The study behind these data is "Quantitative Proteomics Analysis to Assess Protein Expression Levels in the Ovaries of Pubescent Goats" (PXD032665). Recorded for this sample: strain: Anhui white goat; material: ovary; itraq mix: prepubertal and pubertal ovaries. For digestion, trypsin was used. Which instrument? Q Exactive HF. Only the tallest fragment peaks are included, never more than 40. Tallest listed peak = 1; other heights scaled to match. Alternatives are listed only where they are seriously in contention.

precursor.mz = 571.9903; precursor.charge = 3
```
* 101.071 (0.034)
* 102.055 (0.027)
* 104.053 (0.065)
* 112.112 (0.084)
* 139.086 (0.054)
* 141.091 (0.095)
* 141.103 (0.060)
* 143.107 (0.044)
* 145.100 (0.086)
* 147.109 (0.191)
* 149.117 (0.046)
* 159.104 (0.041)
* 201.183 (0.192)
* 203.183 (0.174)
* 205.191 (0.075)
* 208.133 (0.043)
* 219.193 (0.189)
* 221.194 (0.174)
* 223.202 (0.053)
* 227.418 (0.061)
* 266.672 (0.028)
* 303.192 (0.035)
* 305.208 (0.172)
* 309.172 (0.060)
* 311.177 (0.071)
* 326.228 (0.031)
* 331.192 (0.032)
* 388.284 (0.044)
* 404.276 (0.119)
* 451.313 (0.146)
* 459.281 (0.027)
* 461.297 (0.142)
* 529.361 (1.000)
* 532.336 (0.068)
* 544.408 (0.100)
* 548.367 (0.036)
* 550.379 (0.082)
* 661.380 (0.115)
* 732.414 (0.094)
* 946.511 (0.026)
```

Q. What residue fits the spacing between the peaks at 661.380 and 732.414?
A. Taking the difference yields 71.034, in agreement with alanine (A), residue mass 71.037.

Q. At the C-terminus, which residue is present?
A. The residue is lysine (K).

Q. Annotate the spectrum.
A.
| m/z | ion |
|---|---|
| 305.208 | cleaved tag |
| 451.313 | y(1) |
| 404.276 | b(1) |
| 661.380 | b(3) |
| 732.414 | b(4) |
| 550.379 | y(2) |
| 532.336 | b(2) |
| 104.053 | imm M |
| 101.071 | imm Q |
| 102.055 | imm E |
| 946.511 | b(6) |

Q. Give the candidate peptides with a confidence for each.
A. (+304.21)-VQEAVDSMVK(+304.21) 0.99

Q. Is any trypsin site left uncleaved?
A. Zero.

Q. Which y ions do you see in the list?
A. y1 and y2.

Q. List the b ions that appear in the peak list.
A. b1, b2, b3, b4 and b6.